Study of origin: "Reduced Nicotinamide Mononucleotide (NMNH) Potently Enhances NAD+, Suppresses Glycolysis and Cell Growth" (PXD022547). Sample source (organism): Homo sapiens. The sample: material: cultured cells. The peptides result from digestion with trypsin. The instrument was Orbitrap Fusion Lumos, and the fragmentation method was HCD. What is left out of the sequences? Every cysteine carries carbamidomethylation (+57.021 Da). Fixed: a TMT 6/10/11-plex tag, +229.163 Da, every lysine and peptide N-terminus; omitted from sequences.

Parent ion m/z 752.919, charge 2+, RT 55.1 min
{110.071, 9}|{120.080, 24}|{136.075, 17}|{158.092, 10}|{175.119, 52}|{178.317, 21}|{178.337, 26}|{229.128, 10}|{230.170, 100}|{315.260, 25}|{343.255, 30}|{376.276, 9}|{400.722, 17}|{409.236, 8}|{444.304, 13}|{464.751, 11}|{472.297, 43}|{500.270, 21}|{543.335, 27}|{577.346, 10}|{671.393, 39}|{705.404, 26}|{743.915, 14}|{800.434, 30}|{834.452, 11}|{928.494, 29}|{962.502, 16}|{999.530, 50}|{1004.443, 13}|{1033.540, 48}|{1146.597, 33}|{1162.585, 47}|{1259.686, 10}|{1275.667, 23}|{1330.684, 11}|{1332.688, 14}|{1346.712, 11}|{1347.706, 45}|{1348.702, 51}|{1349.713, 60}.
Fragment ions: cleaved tag = 230.170, y1 = 175.119, b7 = 999.530, y9 = 1033.540, y10 = 1162.585, b2 = 472.297, b4 = 671.393, b8 = 1146.597, b1 = 343.255, b5 = 800.434, b6 = 928.494, b3 = 543.335, y6 = 705.404, a1 = 315.260, F immonium = 120.080, y8 = 962.502, parent-H2O²⁺ = 743.915, a2 = 444.304, y7 = 834.452, y5 = 577.346, b9 = 1259.686, y2-NH3 = 229.128, y1-NH3 = 158.092
Proposed peptide: LEAQEQAFLAR
Assignment confidence: 0.99
Modified residues: only the fixed ones; Formula: C64[13C]4H110N17[15N]O20; Monoisotopic mass: 1503.8248 Da; Matched intensity: 66%; Residues the ladder does not order: none